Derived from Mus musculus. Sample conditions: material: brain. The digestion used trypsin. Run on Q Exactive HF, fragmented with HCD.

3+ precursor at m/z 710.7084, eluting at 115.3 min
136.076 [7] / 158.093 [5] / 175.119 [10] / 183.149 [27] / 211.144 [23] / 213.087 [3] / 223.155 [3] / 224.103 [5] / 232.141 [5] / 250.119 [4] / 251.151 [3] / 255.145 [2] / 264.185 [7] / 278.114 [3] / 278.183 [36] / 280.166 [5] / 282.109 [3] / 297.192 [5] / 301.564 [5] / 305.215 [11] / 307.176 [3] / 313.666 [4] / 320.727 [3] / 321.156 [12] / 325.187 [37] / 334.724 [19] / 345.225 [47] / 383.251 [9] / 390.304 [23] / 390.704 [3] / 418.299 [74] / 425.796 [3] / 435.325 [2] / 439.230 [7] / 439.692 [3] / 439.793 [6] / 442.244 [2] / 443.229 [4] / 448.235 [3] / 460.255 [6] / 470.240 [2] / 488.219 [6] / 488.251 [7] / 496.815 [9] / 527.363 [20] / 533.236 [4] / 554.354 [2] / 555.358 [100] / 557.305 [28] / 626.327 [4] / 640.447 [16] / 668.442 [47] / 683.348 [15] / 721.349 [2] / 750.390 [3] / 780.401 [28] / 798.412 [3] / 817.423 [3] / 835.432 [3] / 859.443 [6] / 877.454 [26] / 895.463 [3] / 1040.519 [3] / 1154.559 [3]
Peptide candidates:
#1 [+304.2071]-IHLPLNYPPGS[+79.9663]PDLGR, almost certain
Modifications: a TMTpro tag on the N-terminus and phosphorylation on S11
Chemical formula: C88[13C]7H150N23[15N]2O28P
Precursor error: +1.8 ppm
Matched intensity: 89%
Source protein: Protocadherin 1 (Pcdh1, F7BJK1)
Protein positions: 791-806
Fragment matches: 136.076 [imm. Y] | 158.093 [y1-NH3] | 175.119 [y1] | 183.149 [int(LP-CO)] | 211.144 [int(LP)] | 213.087 [int(PD)] | 223.155 [int(HL-CO)] | 232.141 [y2] | 250.119 [int(NY-CO)] | 251.151 [int(HL)] | 278.114 [int(NY)] | 278.183 [b2²⁺] | 305.215 [whole tag] | 313.666 [y6-H3PO4²⁺] | 325.187 [int(PLN)] | 334.724 [b3²⁺] | 345.225 [y3] | 383.251 [b4²⁺] | 390.304 [a1] | 390.704 [y8-H3PO4²⁺] | 418.299 [b1] | 439.230 [y9-H3PO4²⁺] | 439.692 [y8²⁺] | 439.793 [b5²⁺] | 442.244 [y4-H2O] | 443.229 [y4-NH3] | 460.255 [y4] | 488.219 [y9²⁺] | 488.251 [int(PLNY)] | 496.815 [b6²⁺] | 527.363 [a2] | 555.358 [b2] | 557.305 [y5] | 626.327 [y6-H3PO4] | 640.447 [a3] | 668.442 [b3] | 683.348 [y7-H3PO4] | 780.401 [y8-H3PO4] | 877.454 [y9-H3PO4] | 1040.519 [y10-H3PO4] | 1154.559 [y11-H3PO4]